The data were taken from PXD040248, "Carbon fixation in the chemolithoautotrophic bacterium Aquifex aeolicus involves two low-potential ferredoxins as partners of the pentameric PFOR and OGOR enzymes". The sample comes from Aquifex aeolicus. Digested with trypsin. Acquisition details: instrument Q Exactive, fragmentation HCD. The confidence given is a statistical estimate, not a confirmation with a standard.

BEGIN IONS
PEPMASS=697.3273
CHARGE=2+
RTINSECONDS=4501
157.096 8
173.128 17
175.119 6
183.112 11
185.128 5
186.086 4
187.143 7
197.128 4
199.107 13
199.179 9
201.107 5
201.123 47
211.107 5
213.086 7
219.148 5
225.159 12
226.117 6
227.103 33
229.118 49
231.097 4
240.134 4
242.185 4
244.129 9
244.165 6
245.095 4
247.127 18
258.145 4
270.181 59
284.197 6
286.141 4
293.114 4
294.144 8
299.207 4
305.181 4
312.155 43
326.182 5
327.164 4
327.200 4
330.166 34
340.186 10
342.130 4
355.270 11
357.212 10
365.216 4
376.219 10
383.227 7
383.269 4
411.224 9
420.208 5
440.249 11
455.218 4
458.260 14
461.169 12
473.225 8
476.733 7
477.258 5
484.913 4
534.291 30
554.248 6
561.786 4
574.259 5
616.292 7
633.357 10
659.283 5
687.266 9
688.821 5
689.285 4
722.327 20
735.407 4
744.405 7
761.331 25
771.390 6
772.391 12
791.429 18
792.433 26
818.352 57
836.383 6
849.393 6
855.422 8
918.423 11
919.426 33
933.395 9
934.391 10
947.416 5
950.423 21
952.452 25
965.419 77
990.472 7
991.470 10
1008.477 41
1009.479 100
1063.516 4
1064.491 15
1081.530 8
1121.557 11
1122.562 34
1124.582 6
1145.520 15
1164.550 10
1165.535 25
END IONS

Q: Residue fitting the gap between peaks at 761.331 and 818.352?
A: Delta = 57.021; match: glycine (G) (residue mass 57.021).

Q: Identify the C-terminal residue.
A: K (lysine).

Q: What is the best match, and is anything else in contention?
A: VETVFGPEDDASK, firm

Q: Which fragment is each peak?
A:
965.419  y9+
818.352  y8+
229.118  b2+
201.123  a2+
312.155  b3-H2O+
330.166  b3+
761.331  y7+
1165.535  y11+
1064.491  y10+
411.224  b4-H2O+
420.208  y4+
211.107  b2-H2O+
947.416  y9-H2O+
342.130  int(PED)
305.181  y3+
Apparently also in the isolation window: VGIIGC[+57.0215]GTVGTGTAK (2+), giving b2+ 157.096, b3+ 270.181, y4+ 376.219, y6+ 534.291, y7+ 633.357, y9+ 791.429, y11+ 1008.477, y12+ 1121.557